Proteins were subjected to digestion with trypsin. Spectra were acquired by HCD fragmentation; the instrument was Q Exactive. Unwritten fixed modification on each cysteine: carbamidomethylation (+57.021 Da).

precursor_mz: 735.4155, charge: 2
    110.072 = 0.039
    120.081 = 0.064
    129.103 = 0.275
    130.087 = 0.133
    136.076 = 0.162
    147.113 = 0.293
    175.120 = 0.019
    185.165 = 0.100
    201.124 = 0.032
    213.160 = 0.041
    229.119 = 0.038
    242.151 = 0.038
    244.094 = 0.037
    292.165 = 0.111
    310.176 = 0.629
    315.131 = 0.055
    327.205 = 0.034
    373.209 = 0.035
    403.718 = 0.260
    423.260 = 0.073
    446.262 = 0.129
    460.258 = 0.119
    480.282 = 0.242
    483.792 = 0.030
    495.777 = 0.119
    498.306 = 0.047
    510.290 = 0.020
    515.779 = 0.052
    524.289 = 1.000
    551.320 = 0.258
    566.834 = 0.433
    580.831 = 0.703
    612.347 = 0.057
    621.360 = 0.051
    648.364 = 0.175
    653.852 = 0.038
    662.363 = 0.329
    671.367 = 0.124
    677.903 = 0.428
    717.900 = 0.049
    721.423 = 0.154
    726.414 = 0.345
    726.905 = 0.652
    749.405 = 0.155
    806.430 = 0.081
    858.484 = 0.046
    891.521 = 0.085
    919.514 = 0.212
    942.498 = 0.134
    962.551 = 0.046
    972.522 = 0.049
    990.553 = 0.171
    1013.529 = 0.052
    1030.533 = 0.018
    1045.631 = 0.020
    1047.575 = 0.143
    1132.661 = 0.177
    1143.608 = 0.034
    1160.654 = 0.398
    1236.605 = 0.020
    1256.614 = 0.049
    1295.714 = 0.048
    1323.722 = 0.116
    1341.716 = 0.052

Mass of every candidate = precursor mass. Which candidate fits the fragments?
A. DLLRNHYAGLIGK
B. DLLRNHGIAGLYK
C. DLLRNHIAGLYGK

DLLRNHGIAGLYK, candidate B.

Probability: 0.99
Fragment assignments: b10++ (524.29), b11++ (580.83), precursor-NH3++ (726.91), y2 (310.18), y12++ (677.90), b11 (1160.65), precursor-H2O++ (726.41), b12++ (662.36), y1 (147.11), y1-H2O (129.10), b7++ (403.72), y5 (551.32), y4 (480.28), b8 (919.51), a11 (1132.66), b9 (990.55), Imm-Y (136.08), b6 (749.41), y7 (721.42), b10 (1047.58), y1-NH3 (130.09), b9++ (495.78), b8++ (460.26), b12 (1323.72), y2-H2O (292.17), a8 (891.52), b7 (806.43), y3 (423.26), b5 (612.35), b10-NH3++ (515.78), y11++ (621.36), y9 (972.52), b4 (498.31), a9 (962.55), y8 (858.48), Imm-H (110.07), int(GIA) (242.15), b2 (229.12), b12-NH3++ (653.85), a2 (201.12)